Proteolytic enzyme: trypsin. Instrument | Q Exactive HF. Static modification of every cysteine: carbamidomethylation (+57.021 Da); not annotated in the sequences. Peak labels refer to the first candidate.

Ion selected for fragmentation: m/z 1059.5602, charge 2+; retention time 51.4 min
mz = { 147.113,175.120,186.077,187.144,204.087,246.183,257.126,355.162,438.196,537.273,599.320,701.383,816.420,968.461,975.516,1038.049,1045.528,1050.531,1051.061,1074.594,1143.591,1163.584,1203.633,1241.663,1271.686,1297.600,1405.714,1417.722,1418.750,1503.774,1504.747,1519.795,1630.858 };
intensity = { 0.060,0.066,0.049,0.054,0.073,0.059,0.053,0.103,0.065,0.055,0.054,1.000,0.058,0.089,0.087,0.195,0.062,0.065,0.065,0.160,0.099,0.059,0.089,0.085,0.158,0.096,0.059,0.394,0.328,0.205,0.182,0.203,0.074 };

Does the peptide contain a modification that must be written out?
No modifications to list.

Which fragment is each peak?
147.113 = y1 +K, 246.183 = y2 +V, 701.383 = y6, 816.420 = y7 +D, 1143.591 = y10 +VEV, 1271.686 = y11 +K, 1418.750 = y12 +F, 1519.795 = y13 +T, 599.320 = b5, 975.516 = b8 +TFK, 1074.594 = b9 +V, 1203.633 = b10 +E, 1417.722 = b12 +VD, 1630.858 = y14-17, 187.144 = a2, 1051.061 = precursor-17(2+), 257.126 = internal QQ, 355.162 = internal PEQ

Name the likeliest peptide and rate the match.
TLQQQTFKVEVDPEQTVK
Probability: 99%

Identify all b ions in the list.
b5, b8, b9, b10 and b12.

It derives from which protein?
UV excision repair protein RAD23 (DPMN_084729, A0A9D4BJI7), residues 7 to 24; the same sequence is also encoded elsewhere (other genes: 1).

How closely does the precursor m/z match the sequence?
m/z (calc) = 1059.5575; error = +2.5 ppm.

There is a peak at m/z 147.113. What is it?
The peak at m/z 147.113 is y1: the last residue (K), charge 1+.